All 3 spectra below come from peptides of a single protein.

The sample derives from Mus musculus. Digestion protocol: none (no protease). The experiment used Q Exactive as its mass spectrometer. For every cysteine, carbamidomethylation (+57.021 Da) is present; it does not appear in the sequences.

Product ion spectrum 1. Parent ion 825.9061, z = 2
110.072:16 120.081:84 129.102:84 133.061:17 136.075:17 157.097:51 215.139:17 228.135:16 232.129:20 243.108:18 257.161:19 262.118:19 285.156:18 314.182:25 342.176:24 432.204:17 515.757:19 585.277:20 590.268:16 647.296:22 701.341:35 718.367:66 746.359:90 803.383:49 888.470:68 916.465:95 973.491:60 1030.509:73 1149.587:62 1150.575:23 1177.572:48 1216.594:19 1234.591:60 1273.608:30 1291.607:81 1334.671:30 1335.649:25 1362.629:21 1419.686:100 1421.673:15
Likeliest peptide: RGSMGTGVGLGGFGGAGVGG
How sure: secure, 99%
Annotated peaks:
110.072 16 unassigned
120.081 84 immonium F
129.102 84 int GV-CO
133.061 17 y2
136.075 17 unassigned
157.097 51 int GV
215.139 17 unassigned
228.135 16 int GLG
232.129 20 y3
243.108 18 int GGAG
257.161 19 unassigned
262.118 19 int GGF
285.156 18 int GLGG
314.182 25 unassigned
342.176 24 unassigned
432.204 17 b4
515.757 19 b12++
585.277 20 unassigned
590.268 16 b6
647.296 22 b7
701.341 35 b17-H2O++
718.367 66 a8
746.359 90 b8
803.383 49 b9
888.470 68 a10
916.465 95 b10
973.491 60 b11
1030.509 73 b12
1149.587 62 a13
1150.575 23 unassigned
1177.572 48 b13
1216.594 19 b14-H2O
1234.591 60 b14
1273.608 30 b15-H2O
1291.607 81 b15
1334.671 30 unassigned
1335.649 25 unassigned
1362.629 21 unassigned
1419.686 100 b17
1421.673 15 unassigned

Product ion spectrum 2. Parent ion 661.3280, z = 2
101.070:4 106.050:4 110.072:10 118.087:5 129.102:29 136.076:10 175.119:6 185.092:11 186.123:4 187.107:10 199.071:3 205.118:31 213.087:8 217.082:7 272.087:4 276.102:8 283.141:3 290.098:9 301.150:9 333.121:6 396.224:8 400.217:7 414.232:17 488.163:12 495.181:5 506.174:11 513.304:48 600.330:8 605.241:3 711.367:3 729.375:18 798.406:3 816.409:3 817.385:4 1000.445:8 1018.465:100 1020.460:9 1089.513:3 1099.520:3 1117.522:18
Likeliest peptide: DGKLVSESSDVVS
How sure: secure, 99%
Annotated peaks:
101.070 4 unassigned
106.050 4 y1
110.072 10 unassigned
118.087 5 unassigned
129.102 29 unassigned
136.076 10 unassigned
175.119 6 unassigned
185.092 11 unassigned
186.123 4 int GK
187.107 10 y2-H2O
199.071 3 int SE-H2O
205.118 31 y2
213.087 8 unassigned
217.082 7 int SE
272.087 4 int SSD-H2O
276.102 8 unassigned
283.141 3 b3-H2O
290.098 9 int SSD
301.150 9 b3
333.121 6 unassigned
396.224 8 b4-H2O
400.217 7 unassigned
414.232 17 b4
488.163 12 unassigned
495.181 5 unassigned
506.174 11 unassigned
513.304 48 b5
600.330 8 b6
605.241 3 unassigned
711.367 3 b7-H2O
729.375 18 b7
798.406 3 b8-H2O
816.409 3 b8
817.385 4 unassigned
1000.445 8 b10-H2O
1018.465 100 b10
1020.460 9 unassigned
1089.513 3 unassigned
1099.520 3 b11-H2O
1117.522 18 b11

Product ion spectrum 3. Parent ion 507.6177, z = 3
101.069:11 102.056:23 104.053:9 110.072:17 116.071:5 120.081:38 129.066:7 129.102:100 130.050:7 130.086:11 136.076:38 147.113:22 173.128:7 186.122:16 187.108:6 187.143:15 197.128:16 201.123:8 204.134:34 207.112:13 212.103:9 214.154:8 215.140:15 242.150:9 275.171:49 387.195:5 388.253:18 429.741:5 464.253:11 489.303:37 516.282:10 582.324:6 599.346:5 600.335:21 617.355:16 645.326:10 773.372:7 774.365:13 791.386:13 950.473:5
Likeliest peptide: QIKYEELQTLAGK
How sure: secure, 99%
Annotated peaks:
101.069 11 a1
102.056 23 immonium E
104.053 9 unassigned
110.072 17 unassigned
116.071 5 unassigned
120.081 38 unassigned
129.066 7 int AG
129.102 100 y1-H2O
130.050 7 unassigned
130.086 11 y1-NH3
136.076 38 immonium Y
147.113 22 y1
173.128 7 unassigned
186.122 16 y2-H2O
187.108 6 y2-NH3
187.143 15 int TL-CO
197.128 16 int TL-H2O
201.123 8 unassigned
204.134 34 y2
207.112 13 unassigned
212.103 9 unassigned
214.154 8 a2
215.140 15 int TL
242.150 9 b2
275.171 49 y3
387.195 5 b6-H2O++
388.253 18 y4
429.741 5 unassigned
464.253 11 unassigned
489.303 37 y5
516.282 10 b4-NH3
582.324 6 unassigned
599.346 5 y6-H2O
600.335 21 y6-NH3
617.355 16 y6
645.326 10 b5-NH3
773.372 7 b6-H2O
774.365 13 b6-NH3
791.386 13 b6
950.473 5 unassigned

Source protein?
Keratin, type II cytoskeletal 8 (Krt8, P11679).

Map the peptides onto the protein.
RGSMGTGVGLGGFGGAGVGG (49-68), QIKYEELQTLAGK (289-301), DGKLVSESSDVVS (477-489).

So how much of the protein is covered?
Covered residues: 46/490 (9%).